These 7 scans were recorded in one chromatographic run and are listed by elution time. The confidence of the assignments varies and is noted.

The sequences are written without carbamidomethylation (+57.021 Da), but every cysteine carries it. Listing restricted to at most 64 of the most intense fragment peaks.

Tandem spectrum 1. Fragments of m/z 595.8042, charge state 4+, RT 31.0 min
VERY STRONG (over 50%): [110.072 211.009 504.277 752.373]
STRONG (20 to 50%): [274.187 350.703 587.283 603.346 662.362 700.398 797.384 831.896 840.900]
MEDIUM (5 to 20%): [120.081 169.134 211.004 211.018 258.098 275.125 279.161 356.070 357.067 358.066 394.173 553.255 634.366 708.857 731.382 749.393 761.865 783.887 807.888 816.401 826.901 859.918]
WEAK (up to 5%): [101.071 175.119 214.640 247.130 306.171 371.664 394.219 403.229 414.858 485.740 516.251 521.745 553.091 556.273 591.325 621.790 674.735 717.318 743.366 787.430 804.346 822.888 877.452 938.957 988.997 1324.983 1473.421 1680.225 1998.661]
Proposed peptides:
* LRSFSASQSTDREGASPVTEVR (prob. 0.99)
Chemical formula: C98H162N32O37
Calculated mass: 2379.1779 Da
Mass error: +4.1 ppm
Share of listed intensity explained: 57%
Measured neutral mass: 2379.188 Da
Identified fragments: 504.277: y(4), 752.373: y(14)^2, 840.900: b(16)^2, 700.398: y(6), 831.896: b(16)-H2O^2, 350.703: y(6)^2, 797.384: b(15)^2, 662.362: b(6), 603.346: y(5), 274.187: y(2), 708.857: y(13)^2, 816.401: y(15)^2, 749.393: b(7), 731.382: b(7)-H2O, 120.081: imm. F, 807.888: y(15)-NH3^2, 859.918: y(16)^2, 761.865: b(14)^2, 634.366: a(6), 394.219: y(7)^2, 175.119: y(1), 787.430: y(7), 403.229: y(3), 591.325: b(5), 877.452: b(8), 938.957: b(18)^2, 101.071: imm. Q, 743.366: y(14)-H2O^2

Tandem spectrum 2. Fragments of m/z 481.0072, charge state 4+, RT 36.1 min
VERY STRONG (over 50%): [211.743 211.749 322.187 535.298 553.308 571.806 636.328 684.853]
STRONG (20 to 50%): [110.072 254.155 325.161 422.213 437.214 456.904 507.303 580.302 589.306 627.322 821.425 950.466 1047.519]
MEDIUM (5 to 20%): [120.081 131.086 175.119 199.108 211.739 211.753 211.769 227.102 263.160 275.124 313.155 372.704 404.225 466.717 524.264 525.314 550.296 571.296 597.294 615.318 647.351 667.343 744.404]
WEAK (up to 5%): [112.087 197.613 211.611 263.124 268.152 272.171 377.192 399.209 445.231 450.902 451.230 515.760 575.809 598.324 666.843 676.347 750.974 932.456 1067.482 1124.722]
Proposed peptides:
* EGRPLPEGGRQPPIDFR (prob. 0.99)
Chemical formula: C84H133N27O25
Calculated mass: 1919.9966 Da
Mass error: +1.6 ppm
Share of listed intensity explained: 65%
Measured neutral mass: 1920.000 Da
Identified fragments: 322.187: y(2), 535.298: b(5)-H2O, 571.806: y(10)^2, 684.853: y(12)^2, 553.308: b(5), 636.328: y(11)^2, 325.161: b(3)-H2O, 589.306: b(11)^2, 580.302: b(11)-H2O^2, 627.322: y(11)-H2O^2, 456.904: y(12)^3, 437.214: y(3), 422.213: b(4)-H2O, 525.314: a(5), 227.102: internal-PE, 647.351: y(5), 744.404: y(6), 199.108: internal-PE-CO, 372.704: y(6)^2, 175.119: y(1), 120.081: imm. F, 550.296: y(4), 211.611: b(4)-H2O^2, 268.152: b(5)-H2O^2, 676.347: y(12)-NH3^2, 399.209: internal-GGRQ, 112.087: imm. R-NH3

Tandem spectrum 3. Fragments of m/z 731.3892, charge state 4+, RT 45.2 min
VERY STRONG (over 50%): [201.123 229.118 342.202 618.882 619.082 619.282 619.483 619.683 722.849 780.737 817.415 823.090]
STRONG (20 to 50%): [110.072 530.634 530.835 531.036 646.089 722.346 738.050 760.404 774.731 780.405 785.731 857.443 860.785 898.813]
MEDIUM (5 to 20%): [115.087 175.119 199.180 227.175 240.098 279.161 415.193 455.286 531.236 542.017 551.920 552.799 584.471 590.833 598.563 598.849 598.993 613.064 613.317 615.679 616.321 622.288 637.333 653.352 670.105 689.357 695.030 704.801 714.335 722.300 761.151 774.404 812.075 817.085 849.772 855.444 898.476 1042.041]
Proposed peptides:
* DILLQQQQQLGHGGPEAAPRAPQALER picked at isotope +1 (prob. 0.55)
* DILLQQQ(+0.98)QQLGHGGPEAAPRAPQALER (prob. 0.10)
* DILLQQ(+0.98)QQQLGHGGPEAAPRAPQALER (prob. 0.10)
* DILLQ(+0.98)QQQQLGHGGPEAAPRAPQALER (prob. 0.10)
* none of these (prob. 0.15)
Measured neutral mass: 2921.528 Da (M+1 peak)
Identified fragments, assuming the first: 229.118: b(2), 823.090: y(23)^3, 780.737: y(22)^3 isotope, 342.202: b(3), 201.123: a(2), 860.785: y(24)^3, 898.813: y(25)^3 isotope, 110.072: imm. H, 780.405: y(22)^3, 760.404: y(15)^2, 857.443: y(17)^2, 455.286: b(4), 695.030: y(20)^3, 1042.041: y(20)^2, 175.119: y(1), 898.476: y(25)^3

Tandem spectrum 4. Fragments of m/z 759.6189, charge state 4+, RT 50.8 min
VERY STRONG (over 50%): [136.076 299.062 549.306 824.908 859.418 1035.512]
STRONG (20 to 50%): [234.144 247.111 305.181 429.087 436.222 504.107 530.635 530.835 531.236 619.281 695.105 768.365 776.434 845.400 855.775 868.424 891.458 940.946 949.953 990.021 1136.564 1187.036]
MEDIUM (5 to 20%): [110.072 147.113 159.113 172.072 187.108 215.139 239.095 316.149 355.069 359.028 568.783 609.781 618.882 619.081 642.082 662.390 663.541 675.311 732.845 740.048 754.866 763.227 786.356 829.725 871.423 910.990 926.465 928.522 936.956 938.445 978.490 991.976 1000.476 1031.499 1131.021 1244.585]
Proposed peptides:
* VSEIEQNHLHNYALSYTGSDNIIMASK picked at isotope +1 (prob. 0.90)
Chemical formula: C131H204N36O45S
Calculated mass: 3033.4502 Da
Share of listed intensity explained: 54%
Measured neutral mass: 3034.446 Da (M+1 peak)
Identified fragments: 549.306: y(5), 136.076: imm. Y, 859.418: b(15)-H2O^2, 1035.512: y(10), 824.908: b(14)^2, 868.424: b(15)^2, 436.222: y(4), 768.365: b(13)^2, 1136.564: y(11), 305.181: y(3), 940.946: b(16)-H2O^2, 891.458: y(8), 949.953: b(16)^2, 1187.036: b(21)^2, 776.434: y(7), 234.144: y(2), 187.108: b(2), 978.490: y(9), 147.113: y(1), 1000.476: b(17)^2, 568.783: y(11)^2, 316.149: b(3), 662.390: y(6), 754.866: parent-H2O^4, 159.113: a(2), 110.072: imm. H, 732.845: b(12)^2

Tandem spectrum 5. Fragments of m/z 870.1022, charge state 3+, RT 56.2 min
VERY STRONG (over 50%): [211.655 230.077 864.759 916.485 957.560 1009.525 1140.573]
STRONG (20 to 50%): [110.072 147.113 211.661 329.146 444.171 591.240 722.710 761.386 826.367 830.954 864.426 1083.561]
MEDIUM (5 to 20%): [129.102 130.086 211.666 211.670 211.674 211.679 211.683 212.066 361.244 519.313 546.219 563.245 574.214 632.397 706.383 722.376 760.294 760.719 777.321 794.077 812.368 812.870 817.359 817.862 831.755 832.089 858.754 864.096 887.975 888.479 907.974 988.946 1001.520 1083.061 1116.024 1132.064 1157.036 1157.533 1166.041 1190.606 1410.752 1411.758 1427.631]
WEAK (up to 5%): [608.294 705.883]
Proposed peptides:
* DNVDFWGNHLTQSHPEVLGTTIK (prob. 0.99)
Chemical formula: C116H174N32O37
Calculated mass: 2607.2718 Da
Mass error: +5.0 ppm
Share of listed intensity explained: 72%
Measured neutral mass: 2607.285 Da
Identified fragments: 957.560: y(9), 230.077: b(2), 916.485: y(17)^2, 864.759: parent-NH3^3 isotope, 1009.525: y(18)^2, 1140.573: y(20)^2, 444.171: b(4), 864.426: parent-NH3^3, 591.240: b(5), 147.113: y(1), 826.367: b(14)^2, 329.146: b(3), 830.954: y(15)^2, 110.072: imm. H, 832.089: y(22)^3 isotope, 760.719: y(20)^3, 1083.061: y(19)^2, 1166.041: b(21)-H2O^2, 907.974: y(17)-NH3^2, 129.102: y(1)-H2O, 888.479: y(16)^2 isotope, 1132.064: y(20)-NH3^2, 777.321: b(6), 988.946: b(17)^2, 574.214: b(5)-NH3, 864.096: parent-H2O^3, 212.066: b(2)-H2O, 887.975: y(16)^2, 1411.758: y(13) isotope, 130.086: y(1)-NH3, 1410.752: y(13), 760.294: b(6)-NH3, 519.313: y(5), 831.755: y(22)^3, 632.397: y(6), 817.359: b(14)-H2O^2, 361.244: y(3), 1427.631: b(12), 563.245: a(5), 705.883: y(13)^2

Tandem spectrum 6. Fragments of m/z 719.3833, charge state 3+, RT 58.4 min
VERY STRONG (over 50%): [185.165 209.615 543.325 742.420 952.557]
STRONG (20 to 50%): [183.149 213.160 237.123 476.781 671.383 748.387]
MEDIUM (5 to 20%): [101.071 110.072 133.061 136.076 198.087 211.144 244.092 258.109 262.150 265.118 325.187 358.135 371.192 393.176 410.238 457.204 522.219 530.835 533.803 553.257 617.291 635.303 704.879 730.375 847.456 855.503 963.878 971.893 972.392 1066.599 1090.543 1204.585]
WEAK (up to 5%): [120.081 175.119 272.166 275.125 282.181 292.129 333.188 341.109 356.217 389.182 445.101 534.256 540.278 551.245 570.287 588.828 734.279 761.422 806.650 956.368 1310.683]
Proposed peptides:
* TYQELLVN(+0.98)QNPIAQPLASR (prob. 0.60)
* TYQELLVNQ(+0.98)NPIAQPLASR (prob. 0.40)
Measured neutral mass: 2155.128 Da
Identified fragments, assuming the first: 742.420: y(7), 185.165: internal-LV-CO, 543.325: y(5), 952.557: y(9), 671.383: y(6), 213.160: internal-LV, 476.781: y(9)^2, 237.123: a(2), 748.387: b(6), 183.149: internal-PI-CO, 635.303: b(5), 847.456: b(7), 358.135: internal-N(+0.98)QN, 1066.599: y(10), 855.503: y(8), 244.092: internal-N(+0.98)Q, 136.076: imm. Y, 730.375: b(6)-H2O, 101.071: imm. Q, 393.176: b(3), 1204.585: b(10), 704.879: y(13)^2, 522.219: b(4), 265.118: b(2), 258.109: internal-QE, 617.291: b(5)-H2O, 457.204: internal-VN(+0.98)QN, 211.144: internal-PI, 371.192: internal-QEL, 410.238: internal-PIAQ, 1090.543: b(9), 533.803: y(10)^2, 262.150: y(2), 325.187: internal-NPI, 272.166: y(5)^2, 282.181: internal-PIA, 333.188: y(3), 761.422: y(14)^2, 175.119: y(1), 292.129: internal-YQ, 534.256: internal-YQEL, 356.217: internal-ELL, 588.828: y(11)-H2O^2

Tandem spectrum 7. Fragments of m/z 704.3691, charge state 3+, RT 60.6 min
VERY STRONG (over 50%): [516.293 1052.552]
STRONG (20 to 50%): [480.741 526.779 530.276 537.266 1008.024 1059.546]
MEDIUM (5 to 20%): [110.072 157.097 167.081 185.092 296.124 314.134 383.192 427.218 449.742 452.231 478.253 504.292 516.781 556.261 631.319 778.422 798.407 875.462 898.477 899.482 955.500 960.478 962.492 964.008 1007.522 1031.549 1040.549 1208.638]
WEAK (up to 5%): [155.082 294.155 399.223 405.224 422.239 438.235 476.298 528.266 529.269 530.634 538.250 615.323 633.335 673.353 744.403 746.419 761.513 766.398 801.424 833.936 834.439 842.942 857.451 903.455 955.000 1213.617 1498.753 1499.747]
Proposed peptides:
* PSELEPLHGVPGPGLDPFPR (prob. 0.99)
Chemical formula: C97H147N25O28
Calculated mass: 2110.0847 Da
Mass error: +0.3 ppm
Share of listed intensity explained: 93%
Measured neutral mass: 2110.085 Da
Identified fragments: 516.293: y(4), 1052.552: y(10), 1059.546: b(10), 526.779: y(10)^2, 480.741: b(9)^2, 530.276: b(10)^2, 1008.024: y(19)^2 isotope, 537.266: internal-PGPGLD, 185.092: b(2), 1007.522: y(19)^2, 556.261: b(5), 955.500: y(9), 778.422: y(15)^2, 449.742: y(8)^2, 964.008: y(18)^2, 504.292: internal-PLHGV, 960.478: b(9), 314.134: b(3), 899.482: y(17)^2, 110.072: imm. H, 157.097: a(2), 1208.638: y(12), 296.124: b(3)-H2O, 898.477: y(8), 383.192: internal-PGLD, 452.231: b(8)^2, 798.407: b(16)^2, 427.218: b(4), 631.319: y(5), 875.462: a(8), 478.253: y(9)^2, 167.081: b(2)-H2O, 1031.549: a(10), 834.439: y(16)-H2O^2 isotope, 155.082: internal-PG, 294.155: internal-HGV, 1213.617: b(12), 842.942: y(16)^2, 801.424: y(7), 673.353: y(13)^2, 766.398: b(7), 399.223: a(4), 903.455: b(8), 833.936: y(16)-H2O^2, 955.000: y(18)-H2O^2, 538.250: b(5)-H2O, 405.224: internal-PLHG, 422.239: internal-PGPGL, 744.403: y(6), 528.266: a(5)

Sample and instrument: Derived from Homo sapiens. The study maps SUMOylation sites across the human proteome with a K0-SUMO enrichment strategy and examines co-modification with phosphorylation. U2OS cells were analysed in four replicates under control conditions and, as indicated by the CI label, after inhibition of cyclin-dependent kinases. Each sample was measured unfractionated and as seven fractions. The sample: strain: U2OS; material: cells; extract: SUMO-modified peptides enriched; method: Q Exactive HF, fractionated; fraction: fraction 4. Proteins were subjected to digestion with trypsin. The method of fragmentation was HCD.